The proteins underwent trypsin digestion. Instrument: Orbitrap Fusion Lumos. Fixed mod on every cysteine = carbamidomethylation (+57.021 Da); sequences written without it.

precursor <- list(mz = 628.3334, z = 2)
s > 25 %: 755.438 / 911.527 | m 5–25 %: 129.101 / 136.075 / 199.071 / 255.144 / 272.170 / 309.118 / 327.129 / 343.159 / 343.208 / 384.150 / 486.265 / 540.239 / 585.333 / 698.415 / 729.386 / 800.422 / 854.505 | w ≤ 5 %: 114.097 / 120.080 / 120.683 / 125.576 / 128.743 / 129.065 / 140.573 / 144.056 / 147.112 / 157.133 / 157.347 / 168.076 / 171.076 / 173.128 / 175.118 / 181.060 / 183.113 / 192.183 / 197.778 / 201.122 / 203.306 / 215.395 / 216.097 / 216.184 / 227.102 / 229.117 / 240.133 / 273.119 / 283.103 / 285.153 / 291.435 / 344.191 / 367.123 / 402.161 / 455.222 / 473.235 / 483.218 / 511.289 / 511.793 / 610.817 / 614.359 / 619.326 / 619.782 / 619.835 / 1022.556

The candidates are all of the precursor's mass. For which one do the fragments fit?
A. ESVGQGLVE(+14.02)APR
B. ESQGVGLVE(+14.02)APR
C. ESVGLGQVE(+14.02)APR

Selected: B, ESQGVGLVE(+14.02)APR.

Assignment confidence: 90%
Matched peaks:
m/z 755.438: y7+
m/z 911.527: y9+
m/z 585.333: y5+
m/z 327.129: b3-H2O+
m/z 384.150: b4-H2O+
m/z 486.265: y4+
m/z 854.505: y8+
m/z 272.170: y2+
m/z 698.415: y6+
m/z 255.144: y2-NH3+
m/z 540.239: b6-H2O+
m/z 343.208: y3+
m/z 199.071: b2-H2O+
m/z 175.118: y1+
m/z 216.097: internal-SQ
m/z 273.119: internal-SQG
m/z 402.161: b4+
m/z 483.218: b5-H2O+
m/z 1022.556: y10-NH3+
m/z 511.289: y10-H2O++
m/z 619.326: parent-H2O++
m/z 285.153: internal-QGV